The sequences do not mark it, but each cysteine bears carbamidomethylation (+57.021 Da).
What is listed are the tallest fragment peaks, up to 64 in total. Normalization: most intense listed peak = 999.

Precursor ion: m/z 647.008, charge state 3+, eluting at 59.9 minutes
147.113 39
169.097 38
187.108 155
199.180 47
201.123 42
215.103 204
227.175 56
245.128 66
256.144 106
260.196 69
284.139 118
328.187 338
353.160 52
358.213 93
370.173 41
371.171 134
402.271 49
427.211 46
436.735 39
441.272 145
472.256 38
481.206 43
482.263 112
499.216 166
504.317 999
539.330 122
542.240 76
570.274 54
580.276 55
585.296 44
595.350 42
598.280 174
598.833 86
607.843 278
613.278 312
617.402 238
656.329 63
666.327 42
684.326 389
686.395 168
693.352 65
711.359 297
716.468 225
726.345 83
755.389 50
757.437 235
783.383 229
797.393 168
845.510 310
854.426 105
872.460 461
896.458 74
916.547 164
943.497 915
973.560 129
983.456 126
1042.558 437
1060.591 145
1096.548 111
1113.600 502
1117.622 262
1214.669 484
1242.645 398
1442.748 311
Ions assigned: 147.11 -> y1 +K; 260.20 -> y2 +I; 402.27 -> y4 +AA; 539.33 -> y5 +H; 686.40 -> y6 +F; 757.44 -> y7 +A; 872.46 -> y8 +D; 436.74 -> y8^2; 943.50 -> y9 +A; 472.26 -> y9^2; 1042.56 -> y10 +V; 1113.60 -> y11 +A; 1242.65 -> y12 +E; 1442.75 -> y14 +SI; 353.16 -> int. PWS-18; 371.17 -> int. PWS; 427.21 -> int. AFHA
Rank 1: VNPWSIEAVADAFHAAIK
Certainty: confident, 99%
Mods: none
Theoretical neutral mass: 1937.9999 Da
Matched intensity: 34%
Backbone bonds with an ion: 12 of 17
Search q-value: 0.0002
Measured neutral mass: 1938.002 Da

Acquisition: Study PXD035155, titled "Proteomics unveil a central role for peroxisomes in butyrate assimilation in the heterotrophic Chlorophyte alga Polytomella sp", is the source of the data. Biological source: Polytomella sp. SAG 198.80. Sample details: strain: SAG 198.80; material: cells; medium: HBP medium with butyrate (1 gC/L); time: exponential growth phase. Digested with trypsin. The mass spectrometer used for acquisition was Q Exactive HF.